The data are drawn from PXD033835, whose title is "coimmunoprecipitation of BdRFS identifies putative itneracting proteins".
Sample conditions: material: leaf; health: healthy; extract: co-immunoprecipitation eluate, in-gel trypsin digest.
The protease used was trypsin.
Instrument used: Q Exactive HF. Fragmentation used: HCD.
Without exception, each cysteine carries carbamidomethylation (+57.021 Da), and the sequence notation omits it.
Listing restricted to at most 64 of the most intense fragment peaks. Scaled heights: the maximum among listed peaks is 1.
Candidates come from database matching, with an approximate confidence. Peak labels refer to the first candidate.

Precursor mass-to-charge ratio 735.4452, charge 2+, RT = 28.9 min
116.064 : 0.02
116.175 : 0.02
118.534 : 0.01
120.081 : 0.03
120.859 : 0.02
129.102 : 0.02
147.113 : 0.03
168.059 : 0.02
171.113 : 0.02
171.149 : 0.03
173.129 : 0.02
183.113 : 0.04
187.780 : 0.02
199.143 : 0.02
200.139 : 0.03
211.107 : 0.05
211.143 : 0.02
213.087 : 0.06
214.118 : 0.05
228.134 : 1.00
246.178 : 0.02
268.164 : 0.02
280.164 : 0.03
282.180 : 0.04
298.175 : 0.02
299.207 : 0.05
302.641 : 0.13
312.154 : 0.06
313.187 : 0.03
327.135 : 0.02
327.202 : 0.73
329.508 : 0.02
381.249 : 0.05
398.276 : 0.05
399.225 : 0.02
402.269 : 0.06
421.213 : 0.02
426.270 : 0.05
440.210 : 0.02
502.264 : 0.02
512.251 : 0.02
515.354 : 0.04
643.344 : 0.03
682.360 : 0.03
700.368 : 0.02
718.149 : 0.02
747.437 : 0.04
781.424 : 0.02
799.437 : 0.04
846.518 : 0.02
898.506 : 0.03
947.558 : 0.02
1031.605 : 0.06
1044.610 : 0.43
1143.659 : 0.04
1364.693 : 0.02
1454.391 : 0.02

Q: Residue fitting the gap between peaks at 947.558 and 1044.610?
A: With a residue mass of 97.053, proline (P) matches the gap of 97.052.

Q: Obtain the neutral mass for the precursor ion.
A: 1468.876 Da, where the mass equals 2 times (m/z − 1.00728).

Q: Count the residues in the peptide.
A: Number of residues: 14.

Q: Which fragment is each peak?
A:
147.113	y1+
246.178	y2+
402.269	y4+
515.354	y5+
747.437	y7+
846.518	y8+
947.558	y9+
1044.610	y10+
228.134	b2+
327.202	b3+
426.270	b4+
129.102	y1-H2O+
211.107	b2-NH3+
200.139	a2+
299.207	a3+
398.276	a4+
171.113	int(LG)
171.149	int(VV-CO)
199.143	int(VV)
214.118	int(NV)
280.164	int(VPT-H2O)
298.175	int(VPT)
313.187	int(NVV)
399.225	int(PTVT)
643.344	int(PTVTML)

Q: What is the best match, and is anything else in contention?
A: LNVVPTVTMLGVVK 0.99

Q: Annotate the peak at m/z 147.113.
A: It is y1+ at m/z 147.113: the last residue (K), charge 1+.